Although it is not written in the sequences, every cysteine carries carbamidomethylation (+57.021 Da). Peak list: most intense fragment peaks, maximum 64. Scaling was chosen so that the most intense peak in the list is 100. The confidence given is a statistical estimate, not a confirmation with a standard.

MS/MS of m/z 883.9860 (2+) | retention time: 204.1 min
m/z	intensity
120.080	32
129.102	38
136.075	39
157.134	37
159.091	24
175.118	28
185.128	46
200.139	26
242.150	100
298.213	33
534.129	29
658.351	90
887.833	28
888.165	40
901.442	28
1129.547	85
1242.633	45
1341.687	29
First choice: ALLQVLDLENPDLWK
Confidence in the match: 0.99
Other possibilities: none
Formula: C82H131N19O24 | Mass error: -2.3 ppm | Matched intensity: 71% | Bonds covered: 7 of 14 | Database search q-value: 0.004 | Neutral mass: 1765.957 Da
Ions assigned: y5 = 658.351, y7 +EN = 901.442, y9 +DL = 1129.547, y10 +L = 1242.633, y11 +V = 1341.687, b2 +AL = 185.128, b3 +L = 298.213, y1-H2O = 129.102, a2 = 157.134, internal LQ = 242.150, immonium W = 159.091

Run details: For digestion, trypsin was used. Spectra were acquired on Q Exactive.